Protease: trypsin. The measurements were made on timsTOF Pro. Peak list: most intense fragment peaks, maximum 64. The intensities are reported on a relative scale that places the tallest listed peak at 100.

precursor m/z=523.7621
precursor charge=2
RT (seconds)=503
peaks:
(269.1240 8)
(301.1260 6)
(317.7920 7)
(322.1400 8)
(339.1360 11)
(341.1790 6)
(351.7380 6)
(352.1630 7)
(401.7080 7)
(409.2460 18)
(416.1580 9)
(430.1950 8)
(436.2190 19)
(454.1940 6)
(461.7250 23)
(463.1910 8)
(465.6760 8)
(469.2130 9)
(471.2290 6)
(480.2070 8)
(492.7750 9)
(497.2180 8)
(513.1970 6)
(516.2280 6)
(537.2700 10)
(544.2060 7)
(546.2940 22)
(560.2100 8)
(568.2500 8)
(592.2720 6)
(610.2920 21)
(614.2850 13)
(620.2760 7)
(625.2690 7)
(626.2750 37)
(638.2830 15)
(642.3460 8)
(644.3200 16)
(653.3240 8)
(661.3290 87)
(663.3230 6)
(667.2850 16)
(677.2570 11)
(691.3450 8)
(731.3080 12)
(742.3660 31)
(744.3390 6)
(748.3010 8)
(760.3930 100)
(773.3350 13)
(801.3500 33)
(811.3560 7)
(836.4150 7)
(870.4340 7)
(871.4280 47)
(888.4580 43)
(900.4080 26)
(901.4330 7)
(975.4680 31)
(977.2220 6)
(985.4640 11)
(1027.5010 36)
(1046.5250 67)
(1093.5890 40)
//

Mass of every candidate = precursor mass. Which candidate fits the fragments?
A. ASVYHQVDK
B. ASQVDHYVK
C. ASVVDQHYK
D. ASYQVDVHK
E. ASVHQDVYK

The answer is B. Per candidate, the matched b and y ions number 2 for A, 8 for B, 2 for C, 3 for D and 4 for E.

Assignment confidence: near certain, 99%
Fragment annotation: 760.39 (y6), 661.33 (y5), 1046.53 (prec), 871.43 (y7-NH3), 888.46 (y7), 801.35 (b7), 975.47 (y8), 900.41 (b8), 546.29 (y4), 610.29 (a6), 436.22 (y7-NH3(2+)), 409.25 (y3), 638.28 (b6), 269.12 (b3-H2O), 870.43 (y7-H2O), 620.28 (b6-H2O), 301.13 (internal-HY)